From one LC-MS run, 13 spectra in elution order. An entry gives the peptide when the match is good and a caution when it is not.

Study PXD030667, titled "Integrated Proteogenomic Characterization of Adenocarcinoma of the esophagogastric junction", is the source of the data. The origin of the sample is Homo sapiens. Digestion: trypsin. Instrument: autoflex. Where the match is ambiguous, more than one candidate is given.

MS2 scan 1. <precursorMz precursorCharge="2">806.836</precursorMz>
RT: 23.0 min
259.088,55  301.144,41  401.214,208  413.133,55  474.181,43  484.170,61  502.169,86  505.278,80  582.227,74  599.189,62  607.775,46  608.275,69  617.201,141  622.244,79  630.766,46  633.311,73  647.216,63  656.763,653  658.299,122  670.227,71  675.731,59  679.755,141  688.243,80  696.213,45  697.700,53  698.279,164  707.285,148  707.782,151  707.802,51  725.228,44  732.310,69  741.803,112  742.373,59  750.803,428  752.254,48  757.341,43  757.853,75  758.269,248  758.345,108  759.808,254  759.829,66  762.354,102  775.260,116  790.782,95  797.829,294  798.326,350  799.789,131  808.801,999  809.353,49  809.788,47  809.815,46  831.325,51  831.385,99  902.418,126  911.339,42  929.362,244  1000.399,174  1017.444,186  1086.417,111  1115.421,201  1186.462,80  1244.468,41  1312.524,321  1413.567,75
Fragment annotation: 401.214 is y3 +PER | 582.227 is y4 +T(+79.97) | 1086.417 is y9 | 1312.524 is y11 +PE | 656.763 is y11++ | 1413.567 is y12 +T | 707.285 is y12++ | 831.325 is b8 | 607.775 is y11-H3PO4++ | 658.299 is y12-H3PO4++ | 698.279 is y12-H2O++ | 757.853 is precursor-H3PO4++ | 797.829 is precursor-H2O++ | 798.326 is precursor-NH3++ | 608.275 is y11-H3PO4++ iso1 | 707.782 is y12++ iso1
Peptide: AQTPESC(+57.02)GSLT(+79.97)PER
Certainty: 85%
Cleavages seen: 6 of 13; Source protein: Filamin A-interacting protein 1-like (FILIP1L, Q4L180); Protein's organism: Homo sapiens; Order taken from the database: A1-Q2, P4-E5, S6-G8, S9-L10, P12-R14

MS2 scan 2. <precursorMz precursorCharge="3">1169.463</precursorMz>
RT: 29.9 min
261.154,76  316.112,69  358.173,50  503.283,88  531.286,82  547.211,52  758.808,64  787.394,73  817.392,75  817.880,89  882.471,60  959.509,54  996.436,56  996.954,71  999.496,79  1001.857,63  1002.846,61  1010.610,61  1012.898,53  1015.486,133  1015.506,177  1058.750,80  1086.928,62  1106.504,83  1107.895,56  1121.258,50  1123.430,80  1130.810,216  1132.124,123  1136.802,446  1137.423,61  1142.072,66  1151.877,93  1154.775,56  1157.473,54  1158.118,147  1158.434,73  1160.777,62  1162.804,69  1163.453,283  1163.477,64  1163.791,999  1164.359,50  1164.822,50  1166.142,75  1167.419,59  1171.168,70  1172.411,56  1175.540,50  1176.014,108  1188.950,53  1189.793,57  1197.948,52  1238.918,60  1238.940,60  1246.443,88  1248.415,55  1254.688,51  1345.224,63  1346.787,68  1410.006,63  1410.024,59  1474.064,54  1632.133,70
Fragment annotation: 261.154 is y2 +NK | 503.283 is y4 +LE | 1015.506 is y9 | 817.392 is y14++ | 996.436 is y17++ +END | 1175.540 is y20++ +DDK | 316.112 is b3 +EGE | 1246.443 is b21++ | 787.394 is y7-NH3 | 1107.895 is b19-NH3++ | 1172.411 is b20-NH3++ | 1136.802 is precursor-H3PO4+++ | 1163.453 is precursor-H2O+++ | 1163.791 is precursor-NH3+++ | 358.173 is int(NDK)
Peptide: EGEET(+79.97)EGSEEDDKENDKTEEMPNDSVLENK
Certainty: 35%
Runners-up: EGEETEGS(+79.97)EEDDKENDKTEEMPNDSVLENK, 20%
The peaks do not settle the modification site.

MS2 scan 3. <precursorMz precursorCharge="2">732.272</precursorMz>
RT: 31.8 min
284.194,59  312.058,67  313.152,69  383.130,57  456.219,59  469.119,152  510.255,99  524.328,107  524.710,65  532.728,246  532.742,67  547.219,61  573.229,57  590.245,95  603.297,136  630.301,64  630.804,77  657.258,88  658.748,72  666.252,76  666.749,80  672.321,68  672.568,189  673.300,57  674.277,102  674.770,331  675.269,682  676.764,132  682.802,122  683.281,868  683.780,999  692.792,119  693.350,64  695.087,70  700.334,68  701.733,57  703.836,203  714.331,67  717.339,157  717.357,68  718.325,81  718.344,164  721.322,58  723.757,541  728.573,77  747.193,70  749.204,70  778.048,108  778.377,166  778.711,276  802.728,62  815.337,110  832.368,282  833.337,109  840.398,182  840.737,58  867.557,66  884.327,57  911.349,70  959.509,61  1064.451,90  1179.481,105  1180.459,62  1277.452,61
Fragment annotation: 603.297 is y5 | 717.339 is y6 +N | 832.368 is y7 +D | 1277.452 is y10 +DS(+79.97)Y | 747.193 is b5 | 815.337 is y7-NH3 | 1064.451 is y9-H3PO4 | 532.728 is y9-H3PO4++ | 1179.481 is y10-H3PO4 | 590.245 is y10-H3PO4++ | 683.281 is precursor-H3PO4++ | 723.757 is precursor-NH3++ | 683.780 is precursor-H3PO4++ iso1
Peptide: WDS(+79.97)YDNFSGHR
Certainty: 99%
Cleavages seen: 4 of 10; Source protein: Tensin-1 (TNS1, Q9HBL0); Protein's organism: Homo sapiens; Order taken from the database: D2-Y4, F7-R11

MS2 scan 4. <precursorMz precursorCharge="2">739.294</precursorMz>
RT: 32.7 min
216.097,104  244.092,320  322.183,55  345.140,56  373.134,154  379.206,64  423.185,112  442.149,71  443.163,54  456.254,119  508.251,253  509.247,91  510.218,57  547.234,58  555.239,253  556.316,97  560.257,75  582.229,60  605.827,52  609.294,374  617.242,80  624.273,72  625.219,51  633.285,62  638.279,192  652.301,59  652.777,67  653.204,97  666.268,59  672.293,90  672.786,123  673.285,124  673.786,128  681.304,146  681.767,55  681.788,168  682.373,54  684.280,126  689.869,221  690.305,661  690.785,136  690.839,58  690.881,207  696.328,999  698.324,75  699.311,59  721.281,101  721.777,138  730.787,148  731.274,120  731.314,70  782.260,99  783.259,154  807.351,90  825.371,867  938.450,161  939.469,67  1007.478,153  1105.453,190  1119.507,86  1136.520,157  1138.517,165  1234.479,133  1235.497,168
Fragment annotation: 322.183 is y2 +FR | 379.206 is y3 +G | 508.251 is y4 +E | 609.294 is y5 +T | 696.328 is y6 +S | 825.371 is y7 +E | 938.450 is y8 +L | 1105.453 is y9 +S(+79.97) | 1234.479 is y10 +E | 244.092 is b2 +NE | 373.134 is b3 +E | 782.260 is b6 +S(+79.97)LE | 807.351 is y7-H2O | 1007.478 is y9-H3PO4 | 1136.520 is y10-H3PO4 | 633.285 is y11-H3PO4++ | 442.149 is b4-H3PO4 | 555.239 is b5-H3PO4 | 684.280 is b6-H3PO4 | 216.097 is a2 | 345.140 is a3 | 690.305 is precursor-H3PO4++ | 730.787 is precursor-NH3++
Peptide: NEES(+79.97)LESTEGFR
Certainty: 99%
Cleavages seen: 9 of 11; Source protein: Calcineurin-binding protein cabin-1 (CABIN1, Q9Y6J0); Protein's organism: Homo sapiens; Order taken from the database: N1-E2, F11-R12

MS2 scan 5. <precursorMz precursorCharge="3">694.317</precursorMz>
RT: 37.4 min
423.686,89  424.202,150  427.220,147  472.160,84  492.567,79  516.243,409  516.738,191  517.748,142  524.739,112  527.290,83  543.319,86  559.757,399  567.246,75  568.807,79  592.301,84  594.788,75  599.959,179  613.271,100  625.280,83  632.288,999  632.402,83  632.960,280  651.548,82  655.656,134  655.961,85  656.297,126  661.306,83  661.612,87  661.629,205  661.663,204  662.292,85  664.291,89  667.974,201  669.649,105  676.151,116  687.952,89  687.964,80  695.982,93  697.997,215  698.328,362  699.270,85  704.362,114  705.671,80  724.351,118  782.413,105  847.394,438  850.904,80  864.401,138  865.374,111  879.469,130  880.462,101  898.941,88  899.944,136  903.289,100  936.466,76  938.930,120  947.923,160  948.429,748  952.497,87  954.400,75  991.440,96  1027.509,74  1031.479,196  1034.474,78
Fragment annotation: 847.394 is y7 | 424.202 is y7++ | 1031.479 is y9 +PS | 516.243 is y9++ | 559.757 is y10++ +S | 947.923 is y17++ | 632.288 is y17+++ | 991.440 is y18++ +S | 898.941 is y17-H3PO4++ | 938.930 is y17-H2O++ | 952.497 is b10-H3PO4 | 516.738 is b10-H2O++ | 568.807 is b12-H3PO4++ | 661.663 is precursor-H3PO4+++
Peptide: VSPSKS(+79.97)PSLSPSPPS(+79.97)PLEK
Certainty: 45%
Runners-up: VSPSKSPS(+79.97)LSPSPPS(+79.97)PLEK, 20%; VSPSKSPSLS(+79.97)PSPPS(+79.97)PLEK, 10%; VSPS(+79.97)KSPSLSPSPPS(+79.97)PLEK, 5%
The peaks do not settle the modification site.
Source protein: Microtubule-associated protein 1B (MAP1B, P46821); Protein's organism: Homo sapiens

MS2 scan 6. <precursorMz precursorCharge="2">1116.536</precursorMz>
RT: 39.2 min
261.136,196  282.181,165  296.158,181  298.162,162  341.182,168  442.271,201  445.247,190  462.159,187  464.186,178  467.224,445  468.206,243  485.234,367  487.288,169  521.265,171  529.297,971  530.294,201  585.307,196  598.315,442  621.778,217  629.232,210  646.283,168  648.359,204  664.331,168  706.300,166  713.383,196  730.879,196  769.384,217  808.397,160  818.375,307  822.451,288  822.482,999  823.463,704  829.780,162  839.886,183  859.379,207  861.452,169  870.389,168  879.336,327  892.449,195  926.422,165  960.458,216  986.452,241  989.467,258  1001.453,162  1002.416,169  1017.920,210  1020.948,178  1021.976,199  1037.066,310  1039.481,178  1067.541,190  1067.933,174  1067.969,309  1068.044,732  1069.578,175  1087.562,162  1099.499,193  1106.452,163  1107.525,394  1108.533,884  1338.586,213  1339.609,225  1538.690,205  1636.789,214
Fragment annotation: 442.271 is y4 | 529.297 is y5 +S | 822.482 is y8 +PPV | 989.467 is y9 +S(+79.97) | 1338.586 is y12 +PHD | 960.458 is y18++ | 485.234 is b5 | 598.315 is b6 +I | 296.158 is b3-NH3 | 467.224 is b5-H2O | 468.206 is b5-NH3 | 986.452 is b19-NH3++ | 1067.541 is precursor-H3PO4++ | 1107.525 is precursor-H2O++
Peptide: QALGDIPQAPHDS(+79.97)PPVSPTPK
Certainty: 90%
Cleavages seen: 8 of 20; Source protein: Rho guanine nucleotide exchange factor 25 (ARHGEF25, Q86VW2); Protein's organism: Homo sapiens; Order taken from the database: Q1-L3, G4-D5, P7-A9, P10-D12, P14-V16, P18-K21

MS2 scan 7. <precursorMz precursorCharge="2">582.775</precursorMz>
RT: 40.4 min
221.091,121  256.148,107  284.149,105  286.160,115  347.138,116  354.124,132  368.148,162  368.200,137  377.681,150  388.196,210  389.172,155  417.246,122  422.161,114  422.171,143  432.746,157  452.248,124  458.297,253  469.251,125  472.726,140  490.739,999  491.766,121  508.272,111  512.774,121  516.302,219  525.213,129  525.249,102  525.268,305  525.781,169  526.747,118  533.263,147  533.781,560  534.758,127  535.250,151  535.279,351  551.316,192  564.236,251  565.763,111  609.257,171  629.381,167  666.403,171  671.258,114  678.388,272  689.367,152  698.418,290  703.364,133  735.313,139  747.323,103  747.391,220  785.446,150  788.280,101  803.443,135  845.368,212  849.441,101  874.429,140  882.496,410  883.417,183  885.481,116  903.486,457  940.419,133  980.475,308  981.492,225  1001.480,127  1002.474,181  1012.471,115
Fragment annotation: 458.297 is y4 | 678.388 is y6 +GY | 845.368 is y7 +S(+79.97) | 472.726 is y8++ +V | 1001.480 is y9 +G | 221.091 is b2 +YG | 747.391 is y7-H3PO4 | 903.486 is y9-H3PO4 | 452.248 is y9-H3PO4++ | 609.257 is b6-H3PO4 | 533.781 is precursor-H3PO4++
Peptide: YGVS(+79.97)GYPTLK
Certainty: 98%
Cleavages seen: 5 of 9; Source protein: Protein disulfide-isomerase A3 (PDIA3, P30101); Protein's organism: Homo sapiens; Order taken from the database: G5-Y6, P7-K10

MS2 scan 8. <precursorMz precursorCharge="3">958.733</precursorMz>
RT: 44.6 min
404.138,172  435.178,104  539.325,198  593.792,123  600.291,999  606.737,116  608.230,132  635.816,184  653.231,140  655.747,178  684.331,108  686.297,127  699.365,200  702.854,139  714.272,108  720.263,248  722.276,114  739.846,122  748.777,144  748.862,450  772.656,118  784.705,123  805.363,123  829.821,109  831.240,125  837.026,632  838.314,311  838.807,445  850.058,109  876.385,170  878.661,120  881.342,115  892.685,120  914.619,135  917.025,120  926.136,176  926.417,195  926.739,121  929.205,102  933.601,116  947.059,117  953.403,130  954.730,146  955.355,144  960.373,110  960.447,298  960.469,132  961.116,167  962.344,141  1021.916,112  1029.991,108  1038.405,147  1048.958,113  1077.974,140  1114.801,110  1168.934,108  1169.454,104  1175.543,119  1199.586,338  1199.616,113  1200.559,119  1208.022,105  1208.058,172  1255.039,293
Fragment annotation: 539.325 is y5 | 699.365 is y6 +C(+57.02) | 1199.586 is y12 | 600.291 is y12++ | 635.816 is y13++ +A | 748.862 is y15++ +PE | 1077.974 is y20++ | 1255.039 is y23++ +PPC(+57.02) | 837.026 is y23+++ | 720.263 is b6 | 838.314 is b14++ | 739.846 is y15-H2O++
Peptide: SYDPPC(+57.02)PGHWT(+79.97)PEAPGSGTTC(+57.02)PGLPR
Certainty: 90%
Cleavages seen: 7 of 25; Source protein: Nucleolar protein 3 (NOL3, O60936); Protein's organism: Homo sapiens; Order taken from the database: S1-D3, P4-C6, P7-T11, P12-E13, P15-T20, P22-R26

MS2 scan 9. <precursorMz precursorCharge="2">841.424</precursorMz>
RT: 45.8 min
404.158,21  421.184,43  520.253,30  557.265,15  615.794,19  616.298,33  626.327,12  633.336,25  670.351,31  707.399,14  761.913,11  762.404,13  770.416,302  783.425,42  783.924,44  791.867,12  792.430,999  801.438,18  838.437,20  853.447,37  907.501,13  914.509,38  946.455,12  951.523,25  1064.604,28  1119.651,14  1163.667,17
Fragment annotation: 421.184 is y3 +NC(+57.02)K | 520.253 is y4 +V | 633.336 is y5 +L | 914.509 is y8 +PAL | 707.399 is y12++ | 404.158 is y3-NH3 | 557.265 is b5-H3PO4 | 670.351 is b6-H3PO4 | 838.437 is b8-H3PO4 | 951.523 is b9-H3PO4 | 1064.604 is b10-H3PO4 | 1163.667 is b11-H3PO4 | 792.430 is precursor-H3PO4++
Peptide: TS(+79.97)RTEIPALLVNC(+57.02)K
Certainty: 55%
Runners-up: T(+79.97)SRTEIPALLVNC(+57.02)K, 30%; TSRT(+79.97)EIPALLVNC(+57.02)K, 10%
The peaks do not settle the modification site.
Source protein: Nuclear receptor-interacting protein 2 (NRIP2, Q9BQI9); Protein's organism: Homo sapiens

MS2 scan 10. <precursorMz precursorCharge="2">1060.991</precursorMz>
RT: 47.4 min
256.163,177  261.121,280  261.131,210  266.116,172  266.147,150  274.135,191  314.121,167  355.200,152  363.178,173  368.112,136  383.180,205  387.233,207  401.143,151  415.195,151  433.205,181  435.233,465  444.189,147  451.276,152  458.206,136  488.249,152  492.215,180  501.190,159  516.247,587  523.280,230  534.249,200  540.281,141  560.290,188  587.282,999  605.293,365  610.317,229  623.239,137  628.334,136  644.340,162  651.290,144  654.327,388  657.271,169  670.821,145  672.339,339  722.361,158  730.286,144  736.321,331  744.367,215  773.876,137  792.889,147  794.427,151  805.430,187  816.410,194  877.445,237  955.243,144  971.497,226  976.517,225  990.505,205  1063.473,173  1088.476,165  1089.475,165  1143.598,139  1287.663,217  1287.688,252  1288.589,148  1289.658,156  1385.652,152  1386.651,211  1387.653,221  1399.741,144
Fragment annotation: 435.233 is y3 +PYR | 730.286 is y5 +QS(+79.97) | 1088.476 is y9 | 1288.589 is y11 +TV | 1385.652 is y12 +P | 261.131 is b2 +M(+15.99)L | 433.205 is b4 +TA | 534.249 is b5 +T | 605.293 is b6 +A | 990.505 is y9-H3PO4 | 1287.663 is y12-H3PO4 | 644.340 is y12-H3PO4++ | 415.195 is b4-H2O | 516.247 is b5-H2O | 587.282 is b6-H2O | 672.339 is b7-CH4SO | 1089.475 is y9 iso1 | 1386.651 is y12 iso1 | 1387.653 is y12 iso2
Peptide: M(+15.99)LTATAMPTVATSVQS(+79.97)PYR
Certainty: 95%
Cleavages seen: 9 of 18; Source protein: Ubiquitin carboxyl-terminal hydrolase 24 (USP24, Q9UPU5); Protein's organism: Homo sapiens; Order taken from the database: M1-L2, T3-A4, T9-V10, A11-V14, Q15-S16, P17-R19

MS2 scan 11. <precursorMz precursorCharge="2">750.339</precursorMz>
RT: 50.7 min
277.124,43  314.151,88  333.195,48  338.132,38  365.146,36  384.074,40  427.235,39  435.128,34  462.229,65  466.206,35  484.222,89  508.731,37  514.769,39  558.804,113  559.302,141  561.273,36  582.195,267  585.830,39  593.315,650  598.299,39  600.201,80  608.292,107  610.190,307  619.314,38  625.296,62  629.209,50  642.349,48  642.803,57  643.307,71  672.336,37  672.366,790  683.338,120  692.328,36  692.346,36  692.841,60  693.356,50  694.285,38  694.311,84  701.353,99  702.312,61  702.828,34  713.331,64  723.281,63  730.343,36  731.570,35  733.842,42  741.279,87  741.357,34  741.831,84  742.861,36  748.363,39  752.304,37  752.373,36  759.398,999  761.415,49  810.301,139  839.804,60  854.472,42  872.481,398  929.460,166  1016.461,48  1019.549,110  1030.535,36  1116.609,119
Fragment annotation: 462.229 is y4 | 672.366 is y6 +PL | 759.398 is y7 +S | 872.481 is y8 +L | 1019.549 is y9 +F | 1116.609 is y10 +P | 558.804 is y10++ | 741.279 is b6 | 854.472 is y8-H2O | 593.315 is y11-H3PO4++ | 610.190 is b5-H2O | 643.307 is b6-H3PO4 | 730.343 is b7-H3PO4 | 810.301 is b7-H2O | 701.353 is precursor-H3PO4++ | 741.831 is precursor-NH3++ | 559.302 is y10++ iso1
Peptide: ESS(+79.97)PFLSPLEASR
Certainty: 95%
Cleavages seen: 6 of 12; Source protein: Solute carrier family 12 member 4 (SLC12A4, Q9UP95); Protein's organism: Homo sapiens; Order taken from the database: E1-S3, P8-L9, E10-R13

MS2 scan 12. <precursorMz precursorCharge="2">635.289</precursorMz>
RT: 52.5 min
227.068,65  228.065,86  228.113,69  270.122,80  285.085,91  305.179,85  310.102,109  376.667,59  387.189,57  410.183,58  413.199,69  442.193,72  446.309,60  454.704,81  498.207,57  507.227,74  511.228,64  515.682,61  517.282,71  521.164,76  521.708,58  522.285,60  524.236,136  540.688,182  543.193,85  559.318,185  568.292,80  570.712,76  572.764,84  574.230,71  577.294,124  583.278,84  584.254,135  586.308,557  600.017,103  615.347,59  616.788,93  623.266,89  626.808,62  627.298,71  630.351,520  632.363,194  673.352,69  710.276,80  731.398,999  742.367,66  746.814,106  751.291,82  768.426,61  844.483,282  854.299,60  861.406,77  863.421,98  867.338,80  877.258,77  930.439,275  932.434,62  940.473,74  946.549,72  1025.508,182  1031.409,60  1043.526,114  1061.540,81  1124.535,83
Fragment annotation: 559.318 is y5 | 630.351 is y6 +A | 731.398 is y7 +T | 844.483 is y8 +L | 1043.526 is y10-NH3 | 227.068 is b2-H3PO4 | 521.164 is b4-H2O | 940.473 is b9-H3PO4 | 586.308 is precursor-H3PO4++ | 387.189 is int(TADV)
Peptide: (+42.01)-S(+79.97)DTLTADVIGR
Certainty: 80%
Runners-up: (+42.01)-SDT(+79.97)LTADVIGR, 20%
The peaks do not settle the modification site.
Source protein: Tubulin-specific chaperone E (TBCE, Q15813); Protein's organism: Homo sapiens

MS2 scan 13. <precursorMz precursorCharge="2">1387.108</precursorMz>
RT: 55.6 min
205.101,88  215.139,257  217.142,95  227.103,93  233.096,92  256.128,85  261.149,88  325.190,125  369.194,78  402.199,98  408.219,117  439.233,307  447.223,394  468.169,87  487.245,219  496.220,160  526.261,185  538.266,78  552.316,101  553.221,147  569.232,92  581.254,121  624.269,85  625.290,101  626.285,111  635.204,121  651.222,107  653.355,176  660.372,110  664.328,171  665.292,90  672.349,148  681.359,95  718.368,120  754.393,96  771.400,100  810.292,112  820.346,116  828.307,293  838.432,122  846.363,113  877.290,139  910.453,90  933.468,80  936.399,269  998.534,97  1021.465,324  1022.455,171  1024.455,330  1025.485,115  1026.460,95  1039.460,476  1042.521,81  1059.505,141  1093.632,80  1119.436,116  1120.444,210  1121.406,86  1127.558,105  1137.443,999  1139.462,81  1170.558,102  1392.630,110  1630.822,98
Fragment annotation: 261.149 is y2 +NK | 487.245 is y4 +PE | 828.307 is y7 +SSS(+79.97) | 1137.443 is y10 +PPD | 215.139 is b2 +TL | 447.223 is b4 +MT | 771.400 is b7 +PVQ | 998.534 is b9 +NL | 1127.558 is b10 +E | 810.292 is y7-H2O | 1039.460 is y10-H3PO4 | 1119.436 is y10-H2O | 526.261 is b5-H2O | 754.393 is b7-NH3
Peptide: TLMTPVQNLEQSYMPPDSSS(+79.97)PENK
Certainty: 75%
Runners-up: TLMTPVQNLEQSYMPPDSS(+79.97)SPENK, 10%; TLMTPVQNLEQSYMPPDS(+79.97)SSPENK, 5%
The peaks do not settle the modification site.
Source protein: Interleukin-1 receptor-associated kinase 4 (IRAK4, Q9NWZ3); Protein's organism: Homo sapiens